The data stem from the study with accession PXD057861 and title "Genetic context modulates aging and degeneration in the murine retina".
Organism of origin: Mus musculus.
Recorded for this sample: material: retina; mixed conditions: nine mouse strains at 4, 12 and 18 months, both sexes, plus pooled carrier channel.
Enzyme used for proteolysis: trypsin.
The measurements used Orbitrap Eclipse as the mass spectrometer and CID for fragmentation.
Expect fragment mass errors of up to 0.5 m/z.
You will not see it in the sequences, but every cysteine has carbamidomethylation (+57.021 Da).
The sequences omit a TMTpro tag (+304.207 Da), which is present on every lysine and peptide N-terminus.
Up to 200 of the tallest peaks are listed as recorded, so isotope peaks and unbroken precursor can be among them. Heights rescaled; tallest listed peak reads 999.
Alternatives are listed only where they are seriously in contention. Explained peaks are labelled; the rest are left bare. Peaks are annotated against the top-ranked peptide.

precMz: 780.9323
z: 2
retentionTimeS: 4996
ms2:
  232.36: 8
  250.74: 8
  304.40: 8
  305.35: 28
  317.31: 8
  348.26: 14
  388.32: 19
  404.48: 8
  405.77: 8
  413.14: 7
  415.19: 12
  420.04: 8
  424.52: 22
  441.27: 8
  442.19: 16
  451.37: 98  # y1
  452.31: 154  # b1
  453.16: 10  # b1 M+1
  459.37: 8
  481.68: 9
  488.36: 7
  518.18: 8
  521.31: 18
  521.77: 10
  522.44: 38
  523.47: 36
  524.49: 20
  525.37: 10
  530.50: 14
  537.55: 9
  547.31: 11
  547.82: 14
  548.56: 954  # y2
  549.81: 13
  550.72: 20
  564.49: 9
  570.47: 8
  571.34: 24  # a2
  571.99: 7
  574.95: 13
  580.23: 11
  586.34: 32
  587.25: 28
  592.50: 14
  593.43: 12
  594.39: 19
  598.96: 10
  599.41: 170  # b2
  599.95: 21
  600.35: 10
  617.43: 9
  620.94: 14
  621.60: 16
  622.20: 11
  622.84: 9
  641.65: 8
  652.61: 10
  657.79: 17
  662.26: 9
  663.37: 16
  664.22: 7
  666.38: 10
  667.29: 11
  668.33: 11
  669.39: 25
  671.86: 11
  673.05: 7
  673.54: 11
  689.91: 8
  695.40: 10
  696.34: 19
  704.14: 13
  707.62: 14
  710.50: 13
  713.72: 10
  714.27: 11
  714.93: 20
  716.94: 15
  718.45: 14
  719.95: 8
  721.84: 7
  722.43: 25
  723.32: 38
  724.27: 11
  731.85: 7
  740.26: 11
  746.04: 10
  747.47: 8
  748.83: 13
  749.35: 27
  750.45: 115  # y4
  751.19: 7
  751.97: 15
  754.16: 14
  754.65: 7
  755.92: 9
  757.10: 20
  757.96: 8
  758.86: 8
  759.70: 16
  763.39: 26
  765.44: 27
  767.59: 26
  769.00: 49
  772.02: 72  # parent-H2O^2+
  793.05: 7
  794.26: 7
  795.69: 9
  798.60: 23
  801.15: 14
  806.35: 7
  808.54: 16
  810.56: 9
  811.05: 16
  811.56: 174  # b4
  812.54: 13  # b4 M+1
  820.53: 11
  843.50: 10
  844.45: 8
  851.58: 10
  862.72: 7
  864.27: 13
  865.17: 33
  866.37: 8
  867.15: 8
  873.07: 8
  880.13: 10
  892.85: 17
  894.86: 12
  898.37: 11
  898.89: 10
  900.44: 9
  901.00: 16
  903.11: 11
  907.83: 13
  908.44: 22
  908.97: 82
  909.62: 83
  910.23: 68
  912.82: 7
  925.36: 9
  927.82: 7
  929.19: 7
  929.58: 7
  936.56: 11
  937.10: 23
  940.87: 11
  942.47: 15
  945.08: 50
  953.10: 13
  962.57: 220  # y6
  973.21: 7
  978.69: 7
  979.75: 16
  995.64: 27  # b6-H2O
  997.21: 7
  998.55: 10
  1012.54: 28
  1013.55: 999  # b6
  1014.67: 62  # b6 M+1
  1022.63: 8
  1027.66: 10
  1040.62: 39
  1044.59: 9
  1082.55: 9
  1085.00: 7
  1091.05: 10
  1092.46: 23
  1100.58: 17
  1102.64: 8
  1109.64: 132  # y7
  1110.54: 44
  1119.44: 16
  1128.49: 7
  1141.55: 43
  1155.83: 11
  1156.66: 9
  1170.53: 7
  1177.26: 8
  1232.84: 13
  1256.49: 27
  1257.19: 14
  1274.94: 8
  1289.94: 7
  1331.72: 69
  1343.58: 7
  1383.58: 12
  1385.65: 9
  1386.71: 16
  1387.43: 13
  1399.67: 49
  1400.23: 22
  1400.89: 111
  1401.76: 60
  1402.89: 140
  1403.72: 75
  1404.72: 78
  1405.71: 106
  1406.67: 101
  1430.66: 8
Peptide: FFPDSDPK - 99%
Modifications: only the fixed ones
Elemental formula: C61[13C]14H111N11[15N]4O20
Monoisotopic mass: 1559.8481 Da
Explained intensity: 48%
Backbone bonds with an ion: 5 of 7
Protein match: Recoverin (Rcvrn, P34057)
Protein positions: 56-63
Protein's organism: Mus musculus
Order not shown by the fragments: P3-D4, S5-D6